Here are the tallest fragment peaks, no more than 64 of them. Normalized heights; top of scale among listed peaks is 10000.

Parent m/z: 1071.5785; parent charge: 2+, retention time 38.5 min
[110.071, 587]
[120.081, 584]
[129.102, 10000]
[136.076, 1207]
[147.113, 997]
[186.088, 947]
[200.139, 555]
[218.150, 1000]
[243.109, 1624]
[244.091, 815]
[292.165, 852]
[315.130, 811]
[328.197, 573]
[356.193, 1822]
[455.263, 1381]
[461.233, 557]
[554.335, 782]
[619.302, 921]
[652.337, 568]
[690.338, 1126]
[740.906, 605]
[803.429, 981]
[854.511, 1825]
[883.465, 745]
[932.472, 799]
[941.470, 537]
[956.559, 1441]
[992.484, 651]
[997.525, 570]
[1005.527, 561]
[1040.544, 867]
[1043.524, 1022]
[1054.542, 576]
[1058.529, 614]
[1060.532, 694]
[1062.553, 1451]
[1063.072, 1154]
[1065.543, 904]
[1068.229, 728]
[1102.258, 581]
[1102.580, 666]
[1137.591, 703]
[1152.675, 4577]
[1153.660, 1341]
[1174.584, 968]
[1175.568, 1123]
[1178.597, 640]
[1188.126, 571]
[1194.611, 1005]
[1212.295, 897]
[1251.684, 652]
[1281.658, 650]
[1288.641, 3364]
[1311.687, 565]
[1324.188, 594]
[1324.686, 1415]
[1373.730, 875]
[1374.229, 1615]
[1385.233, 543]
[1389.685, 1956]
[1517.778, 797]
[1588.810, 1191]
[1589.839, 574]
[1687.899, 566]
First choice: NAGIVVAKTPAQMGAALAEAMK (98%)
Mods: none
Elemental formula: C92H160N26O28S2
Calculated mass: 2141.1337 Da
Error: +4.1 ppm
Cleavages seen: 11 of 21
Source protein: Succinate--CoA ligase [ADP-forming] subunit alpha (sucD, B2UMH4)
Position in protein: 270-291
Neutral mass: 2141.142 Da
Marked peaks: 129.102 y1-H2O; 1288.641 y13; 1389.685 y14; 854.511 b9; 356.193 b4; 243.109 b3; 1062.553 prec-H2O²⁺; 455.263 b5; 1588.810 y16; 1063.072 prec-NH3²⁺; 147.113 y1; 186.088 b2; 1517.778 y15; 554.335 b6; 992.484 y10; 740.906 b16²⁺; 328.197 a4; 1687.899 y17

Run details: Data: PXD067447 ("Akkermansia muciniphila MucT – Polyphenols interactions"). This sample is of Akkermansia muciniphila ATCC BAA-835 origin. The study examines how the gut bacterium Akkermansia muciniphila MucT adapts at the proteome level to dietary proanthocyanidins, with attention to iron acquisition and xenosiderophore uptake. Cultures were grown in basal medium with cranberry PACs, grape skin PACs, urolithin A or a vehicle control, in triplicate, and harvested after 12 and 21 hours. Sample details: strain: MucT (ATCC BAA-835); material: cells; medium: basal medium; treatment: vehicle control; time: 21 h. Enzyme: trypsin. Instrument and fragmentation method: Orbitrap Exploris 480, HCD.